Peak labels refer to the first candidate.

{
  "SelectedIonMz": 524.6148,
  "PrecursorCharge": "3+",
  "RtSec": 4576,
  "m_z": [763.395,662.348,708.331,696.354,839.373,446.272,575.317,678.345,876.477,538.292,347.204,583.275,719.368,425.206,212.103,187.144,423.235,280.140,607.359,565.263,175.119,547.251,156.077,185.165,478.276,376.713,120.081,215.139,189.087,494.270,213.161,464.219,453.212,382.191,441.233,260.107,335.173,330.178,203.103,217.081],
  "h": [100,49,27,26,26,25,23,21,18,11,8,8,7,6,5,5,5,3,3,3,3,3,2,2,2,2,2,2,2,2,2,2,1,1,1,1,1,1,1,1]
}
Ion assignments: 763.395 y_7, 662.348 y_6, 696.354 b_7, 446.272 y_4, 575.317 y_5, 678.345 b_7-H2O, 876.477 y_8, 347.204 y_3, 583.275 b_6, 425.206 internal-PPTE, 187.144 internal-IT-CO, 565.263 b_6-H2O, 175.119 y_1, 215.139 internal-IT, 189.087 internal-TS, 441.233 internal-PTEL, 335.173 b_4-H2O, 330.178 y_3-NH3, 217.081 internal-SE
Peptide matches:
  TGPPTELITSEVTAR, 99%
PTMs: none; Monoisotopic mass: 1570.8203 Da; Error: +1.5 ppm; Bond coverage: 8 of 14; From protein: Collagen alpha-1(XIV) chain (COL14A1, Q05707); Location: 353-367; Species: Homo sapiens; Observed mass: 1570.823 Da; Order taken from the database: T1-E6, T13-A14

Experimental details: Sample: Homo sapiens. Sample details: clinical group: ovarian cancer metastasis; extract: ECM enrichment, urea solubilization, trypsin digest. Digestion: trypsin. The mass spectrometer was Q Exactive.